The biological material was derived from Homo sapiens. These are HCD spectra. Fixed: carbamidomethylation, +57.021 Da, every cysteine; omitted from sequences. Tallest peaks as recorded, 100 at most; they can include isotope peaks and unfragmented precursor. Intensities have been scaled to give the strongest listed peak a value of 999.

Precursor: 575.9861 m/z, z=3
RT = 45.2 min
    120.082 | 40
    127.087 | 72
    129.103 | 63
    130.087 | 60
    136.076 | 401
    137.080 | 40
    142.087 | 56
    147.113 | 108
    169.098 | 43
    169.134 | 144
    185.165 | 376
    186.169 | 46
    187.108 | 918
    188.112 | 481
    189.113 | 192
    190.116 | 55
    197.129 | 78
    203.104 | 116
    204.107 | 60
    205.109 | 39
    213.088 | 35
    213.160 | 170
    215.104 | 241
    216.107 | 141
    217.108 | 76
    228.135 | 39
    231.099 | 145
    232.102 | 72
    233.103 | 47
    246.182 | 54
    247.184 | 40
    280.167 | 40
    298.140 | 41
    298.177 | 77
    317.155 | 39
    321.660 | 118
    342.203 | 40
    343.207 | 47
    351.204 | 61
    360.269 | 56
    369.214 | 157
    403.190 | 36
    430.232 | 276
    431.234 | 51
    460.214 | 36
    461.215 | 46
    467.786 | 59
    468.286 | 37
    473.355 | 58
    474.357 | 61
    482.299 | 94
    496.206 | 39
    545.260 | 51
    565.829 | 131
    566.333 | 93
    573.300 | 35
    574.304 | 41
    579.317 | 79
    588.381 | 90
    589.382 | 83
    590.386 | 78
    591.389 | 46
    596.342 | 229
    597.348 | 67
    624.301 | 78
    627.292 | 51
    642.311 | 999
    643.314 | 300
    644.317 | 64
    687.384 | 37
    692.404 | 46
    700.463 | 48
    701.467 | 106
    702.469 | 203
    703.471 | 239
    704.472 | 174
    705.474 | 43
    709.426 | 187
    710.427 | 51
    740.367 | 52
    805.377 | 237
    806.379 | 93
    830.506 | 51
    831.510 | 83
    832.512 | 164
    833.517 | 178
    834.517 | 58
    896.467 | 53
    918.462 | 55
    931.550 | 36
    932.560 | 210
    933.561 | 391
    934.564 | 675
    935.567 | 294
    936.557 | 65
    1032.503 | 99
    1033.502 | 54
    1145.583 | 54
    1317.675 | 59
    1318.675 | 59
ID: VIPVTAINLYPDGPEK [firm, 99%]
Modified residues: none
Formula: C80H128N18O24
Bonds covered: 11 of 15
Source protein: Glycoprotein integral membrane protein 1 (GINM1, Q9NU53)
Location: 304-319
Neutral mass: 1724.936 Da
Peak annotations: 129.10 [y1-H2O]; 130.09 [y1-NH3]; 136.08 [Y immonium]; 137.08 [Y immonium+i]; 147.11 [y1]; 169.13 [int. PV-CO]; 185.17 [a2]; 186.17 [a2+i]; 187.11 [y3^2]; 197.13 [int. PV]; 213.09 [int. PD]; 213.16 [b2]; 228.14 [int. IN]; 280.17 [int. PVT-H2O]; 298.18 [int. PVT]; 321.66 [y6^2]; 369.21 [int. PVTA]; 403.19 [y7^2]; 430.23 [y4]; 431.23 [y4+i]; 482.30 [int. PVTAI]; 496.21 [int. PDGPE]; 545.26 [y5]; 573.30 [y10^2]; 596.34 [int. PVTAIN]; 597.35 [int. PVTAIN+i]; 624.30 [y6-H2O]; 642.31 [y6]; 643.31 [y6+i]; 644.32 [y6+2i]; 805.38 [y7]; 806.38 [y7+i]; 918.46 [y8]; 1032.50 [y9]; 1033.50 [y9+i]; 1145.58 [y10]; 1317.68 [y12]; 1318.68 [y12+i]